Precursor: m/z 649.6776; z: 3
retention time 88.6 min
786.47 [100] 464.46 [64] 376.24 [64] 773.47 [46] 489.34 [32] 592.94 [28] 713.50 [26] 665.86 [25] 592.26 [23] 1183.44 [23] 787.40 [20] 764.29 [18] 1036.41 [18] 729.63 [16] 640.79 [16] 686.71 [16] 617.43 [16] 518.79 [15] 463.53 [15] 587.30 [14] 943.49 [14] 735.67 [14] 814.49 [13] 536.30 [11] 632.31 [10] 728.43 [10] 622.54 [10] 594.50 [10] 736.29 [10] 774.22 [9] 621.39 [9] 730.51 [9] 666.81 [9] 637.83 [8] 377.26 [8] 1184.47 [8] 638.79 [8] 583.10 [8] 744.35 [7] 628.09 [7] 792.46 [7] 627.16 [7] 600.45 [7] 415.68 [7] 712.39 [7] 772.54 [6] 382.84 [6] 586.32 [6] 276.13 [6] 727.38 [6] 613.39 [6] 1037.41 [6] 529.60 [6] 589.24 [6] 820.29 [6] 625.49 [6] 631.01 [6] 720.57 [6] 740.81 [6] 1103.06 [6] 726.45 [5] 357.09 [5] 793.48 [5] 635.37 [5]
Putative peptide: (tmt)-YC(nem)TQDAFFQIK(tmt)
Confidence: almost certain, 99%
Modified residues: a TMT 6/10/11-plex tag on the N-terminus, N-ethylmaleimide on C2 and a TMT 6/10/11-plex tag on K11 | Chemical formula: C85[13C]8H137N17[15N]2O24S | Calculated mass: 1946.0014 Da | Precursor mass error: +4.9 ppm | Explained intensity: 39% | Bond coverage: 7 of 10 | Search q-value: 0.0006 | From protein: Delta(3,5)-Delta(2,4)-dienoyl-CoA isomerase, mitochondrial (Ech1, O35459) | Residues: 185-195 | Species: Mus musculus | Stretches of unproven order: Y1-C2, Q4-A6
Fragment matches:
y1	376.24
y1 isotope	377.26
y4^2	382.84
y2	489.34
b6^2	518.79
b7^2	592.26
y3-NH3	600.45
y8^2	613.39
y3	617.43
b2	621.39
b8^2	665.86
b10^2	786.47
b6	1036.41
b6 isotope	1037.41
b7	1183.44
b7 isotope	1184.47

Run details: The analysed material came from Mus musculus. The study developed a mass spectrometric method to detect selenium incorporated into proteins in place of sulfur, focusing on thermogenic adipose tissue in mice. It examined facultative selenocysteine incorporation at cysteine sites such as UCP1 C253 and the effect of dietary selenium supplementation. Protein digestion was performed with trypsin. Measured on LTQ Orbitrap Velos (CID). Low-resolution MS/MS; allow 0.5 m/z on fragment masses.